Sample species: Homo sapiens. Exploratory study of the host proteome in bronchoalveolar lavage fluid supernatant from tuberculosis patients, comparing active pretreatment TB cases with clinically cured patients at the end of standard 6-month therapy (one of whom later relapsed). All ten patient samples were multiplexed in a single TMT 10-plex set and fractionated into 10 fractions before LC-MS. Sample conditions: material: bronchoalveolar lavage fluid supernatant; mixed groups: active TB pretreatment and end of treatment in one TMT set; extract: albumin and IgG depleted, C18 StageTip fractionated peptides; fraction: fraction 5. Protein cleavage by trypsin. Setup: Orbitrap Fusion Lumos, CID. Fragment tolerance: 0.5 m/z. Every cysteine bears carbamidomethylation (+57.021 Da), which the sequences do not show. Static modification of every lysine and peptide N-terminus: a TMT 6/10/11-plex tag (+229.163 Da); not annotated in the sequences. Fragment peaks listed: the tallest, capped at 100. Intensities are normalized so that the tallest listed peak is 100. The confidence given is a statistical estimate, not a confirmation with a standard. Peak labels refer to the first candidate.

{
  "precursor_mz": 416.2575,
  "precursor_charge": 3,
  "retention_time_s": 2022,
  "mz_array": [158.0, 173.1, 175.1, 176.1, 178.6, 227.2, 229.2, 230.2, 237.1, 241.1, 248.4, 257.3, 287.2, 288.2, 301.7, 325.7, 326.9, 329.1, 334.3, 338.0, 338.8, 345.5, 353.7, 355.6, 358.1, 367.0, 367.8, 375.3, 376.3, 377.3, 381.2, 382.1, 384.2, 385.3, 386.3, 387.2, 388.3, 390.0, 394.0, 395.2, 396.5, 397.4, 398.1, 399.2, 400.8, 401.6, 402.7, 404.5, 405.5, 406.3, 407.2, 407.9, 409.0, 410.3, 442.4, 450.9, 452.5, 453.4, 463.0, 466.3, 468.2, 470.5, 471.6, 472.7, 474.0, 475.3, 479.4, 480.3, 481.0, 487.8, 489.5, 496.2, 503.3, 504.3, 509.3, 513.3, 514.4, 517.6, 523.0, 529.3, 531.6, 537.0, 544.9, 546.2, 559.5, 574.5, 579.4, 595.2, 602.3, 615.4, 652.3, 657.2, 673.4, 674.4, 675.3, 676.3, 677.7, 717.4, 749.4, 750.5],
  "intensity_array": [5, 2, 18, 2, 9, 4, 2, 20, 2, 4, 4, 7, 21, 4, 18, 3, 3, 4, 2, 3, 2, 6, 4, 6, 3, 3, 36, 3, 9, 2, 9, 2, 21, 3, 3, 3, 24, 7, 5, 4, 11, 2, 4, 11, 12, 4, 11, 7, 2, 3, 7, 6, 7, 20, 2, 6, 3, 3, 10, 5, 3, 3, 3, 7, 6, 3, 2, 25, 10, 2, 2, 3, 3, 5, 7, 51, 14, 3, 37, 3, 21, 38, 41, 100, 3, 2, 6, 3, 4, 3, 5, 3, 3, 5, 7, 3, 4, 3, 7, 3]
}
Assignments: y_1 175.1, y_4 513.3, y_8++ 481.0, b_1 287.2, b_2 384.2, b_5++ 367.8, b_7++ 480.3, b_8++ 537.0, y_3-NH3 399.2, precursor-H2O+++ 410.3, b_2 13C 385.3, y_4 13C 514.4
Sequence: GPPPRPQLR
Match confidence: 98%
Modified residues: only the fixed ones
Formula: C53[13C]4H96N17[15N]O13
Theoretical neutral mass: 1245.7509 Da
Intensity explained: 30%
Bonds covered: 5 of 8
Taxon: Homo sapiens
Cleavage: one end was not made by the enzyme
Order not shown by the fragments: P3-R5, P6-Q7